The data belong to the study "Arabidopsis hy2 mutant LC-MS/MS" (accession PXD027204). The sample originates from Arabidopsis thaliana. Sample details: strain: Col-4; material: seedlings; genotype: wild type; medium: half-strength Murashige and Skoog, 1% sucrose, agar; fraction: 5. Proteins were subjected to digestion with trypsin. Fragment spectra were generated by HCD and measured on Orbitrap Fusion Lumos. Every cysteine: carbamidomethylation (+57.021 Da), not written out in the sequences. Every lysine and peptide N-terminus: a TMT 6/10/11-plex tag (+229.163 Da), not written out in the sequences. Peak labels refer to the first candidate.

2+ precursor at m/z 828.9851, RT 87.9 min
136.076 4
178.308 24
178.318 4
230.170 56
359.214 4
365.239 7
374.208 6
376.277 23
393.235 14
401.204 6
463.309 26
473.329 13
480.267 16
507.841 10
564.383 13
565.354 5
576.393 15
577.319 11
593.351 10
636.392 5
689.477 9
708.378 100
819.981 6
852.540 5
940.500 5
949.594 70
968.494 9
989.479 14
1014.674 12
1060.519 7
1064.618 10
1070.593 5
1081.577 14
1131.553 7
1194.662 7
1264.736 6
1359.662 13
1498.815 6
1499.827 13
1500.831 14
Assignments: 376.277 y1; 463.309 y2; 576.393 y3; 689.477 y4; 852.540 y5; 949.594 y6; 1064.618 y7; 1264.736 y9; 393.235 b1; 480.267 b2; 593.351 b3; 708.378 b4; 968.494 b6; 1081.577 b7; 1194.662 b8; 365.239 a1; 565.354 a3; 940.500 a6; 819.981 p-H2O^2; 374.208 internal PYL; 136.076 imm. Y; 230.170 cleaved tag
Top hit: YSLDPYLISK
Reliability: very high, 99%
PTMs: only the fixed ones; Molecular formula: C73[13C]8H127N13[15N]2O21; Theoretical neutral mass: 1655.9540 Da; Precursor mass error: +1.0 ppm; Intensity explained: 70%; Cleavages seen: 9 of 9; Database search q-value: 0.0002; Observed mass: 1655.956 Da; Order taken from the database: none